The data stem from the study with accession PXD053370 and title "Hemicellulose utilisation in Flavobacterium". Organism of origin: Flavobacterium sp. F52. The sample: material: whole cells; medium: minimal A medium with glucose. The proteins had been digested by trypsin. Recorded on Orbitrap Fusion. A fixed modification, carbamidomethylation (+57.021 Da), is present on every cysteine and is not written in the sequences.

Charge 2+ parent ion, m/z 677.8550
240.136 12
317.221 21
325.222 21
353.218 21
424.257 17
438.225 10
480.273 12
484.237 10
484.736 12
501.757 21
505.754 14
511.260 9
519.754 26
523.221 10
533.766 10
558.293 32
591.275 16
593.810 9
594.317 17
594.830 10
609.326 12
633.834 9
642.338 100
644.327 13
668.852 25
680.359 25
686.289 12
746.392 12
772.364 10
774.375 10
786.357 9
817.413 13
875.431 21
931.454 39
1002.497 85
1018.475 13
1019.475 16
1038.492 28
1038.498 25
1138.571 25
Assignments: 240.136 = b3, 325.222 = a4, 353.218 = b4, 424.257 = b5, 501.757 = y9 2+, 558.293 = y10 2+, 593.810 = y11 2+, 609.326 = y5, 633.834 = y12-NH3 2+, 642.338 = y12 2+, 668.852 = precursor-H2O 2+, 680.359 = y6, 746.392 = b8, 817.413 = y7, 931.454 = y8, 1002.497 = y9
Hits:
1. APAIANHAAYVEK	99%
Calculated monoisotopic mass: 1353.7041 Da | Explained intensity: 56% | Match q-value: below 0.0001 | Precursor neutral mass: 1353.695 Da